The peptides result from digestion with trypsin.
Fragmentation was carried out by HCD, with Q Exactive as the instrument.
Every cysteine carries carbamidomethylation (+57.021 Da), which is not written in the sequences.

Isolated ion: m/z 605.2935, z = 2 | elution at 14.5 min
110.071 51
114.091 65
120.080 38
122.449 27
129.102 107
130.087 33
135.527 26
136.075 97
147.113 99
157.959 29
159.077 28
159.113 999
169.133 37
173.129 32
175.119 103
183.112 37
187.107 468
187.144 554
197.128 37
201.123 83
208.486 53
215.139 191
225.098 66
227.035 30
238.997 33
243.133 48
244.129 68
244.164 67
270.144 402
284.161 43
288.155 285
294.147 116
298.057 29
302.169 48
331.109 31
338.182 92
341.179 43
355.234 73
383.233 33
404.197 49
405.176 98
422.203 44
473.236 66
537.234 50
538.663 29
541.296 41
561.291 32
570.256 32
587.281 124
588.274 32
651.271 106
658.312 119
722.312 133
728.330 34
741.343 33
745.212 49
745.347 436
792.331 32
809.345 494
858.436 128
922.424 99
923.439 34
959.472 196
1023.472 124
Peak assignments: 129.102 y1-H2O; 130.087 y1-NH3; 147.113 y1; 159.077 internal-SA; 159.113 a2; 173.129 internal-VT-CO; 183.112 internal-VT-H2O; 187.107 b2; 187.144 internal-TL-CO; 197.128 internal-TL-H2O; 201.123 internal-VT; 215.139 internal-TL; 270.144 b3-H2O; 284.161 internal-TLS-H2O; 288.155 b3; 294.147 y2; 302.169 internal-TLS; 383.233 b4-H2O; 404.197 y3-H2O; 405.176 y7^2; 422.203 y3; 473.236 y4-CH4SO; 537.234 y4; 541.296 b6-H2O; 587.281 y5-CH4SO; 651.271 y5; 658.312 y6-CH4SO; 722.312 y6; 745.347 y7-CH4SO; 809.345 y7; 922.424 y8; 959.472 y9-CH4SO; 1023.472 y9
Matches:
1. SVTLSANDQM(ox)K (secure, 99%)
PTMs: oxidation on M10
Elemental formula: C48H84N14O20S
Share of listed intensity explained: 79%
Backbone bonds with an ion: 9 of 10